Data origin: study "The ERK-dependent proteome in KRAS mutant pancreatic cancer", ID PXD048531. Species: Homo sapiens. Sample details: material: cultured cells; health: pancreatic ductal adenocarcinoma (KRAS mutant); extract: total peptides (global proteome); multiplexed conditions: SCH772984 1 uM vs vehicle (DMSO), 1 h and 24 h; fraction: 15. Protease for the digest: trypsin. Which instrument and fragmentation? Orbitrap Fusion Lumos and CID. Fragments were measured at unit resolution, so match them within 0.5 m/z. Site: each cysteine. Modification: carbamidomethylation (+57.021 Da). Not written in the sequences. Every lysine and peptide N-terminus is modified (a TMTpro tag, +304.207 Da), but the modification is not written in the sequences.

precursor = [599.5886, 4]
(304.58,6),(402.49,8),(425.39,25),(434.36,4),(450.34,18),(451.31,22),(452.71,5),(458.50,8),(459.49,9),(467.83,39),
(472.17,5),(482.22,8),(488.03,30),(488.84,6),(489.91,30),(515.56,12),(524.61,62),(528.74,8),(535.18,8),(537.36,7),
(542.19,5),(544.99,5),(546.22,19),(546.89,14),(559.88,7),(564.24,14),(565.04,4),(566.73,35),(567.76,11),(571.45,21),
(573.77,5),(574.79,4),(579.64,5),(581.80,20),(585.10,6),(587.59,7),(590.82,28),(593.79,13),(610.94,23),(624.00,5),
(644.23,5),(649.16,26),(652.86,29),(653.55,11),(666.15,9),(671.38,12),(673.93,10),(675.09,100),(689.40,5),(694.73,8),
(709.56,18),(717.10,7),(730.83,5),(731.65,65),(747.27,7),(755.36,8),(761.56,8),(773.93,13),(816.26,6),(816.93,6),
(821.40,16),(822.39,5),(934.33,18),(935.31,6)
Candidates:
* EENSGLLQELEELRK [99%]
Modified residues: only the fixed ones
Monoisotopic mass: 2394.3251 Da
Precursor error: +0.1 ppm
Share of listed intensity explained: 52%
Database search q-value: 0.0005
Protein match: CAP-Gly domain-containing linker protein 1 (CLIP1, P30622)
Measured neutral mass: 2394.325 Da
Order taken from the database: E1-G5, E12-R14
Assignments:
675.09: y8++
731.65: y9++
524.61: b7++
467.83: b6++
488.03: y9+++
489.91: y5++
652.86: b9++
425.39: y4++
610.94: y7++
451.31: y1
934.33: b6
709.56: b10++
821.40: b5
773.93: b11++
935.31: b6 M+1
822.39: b5 M+1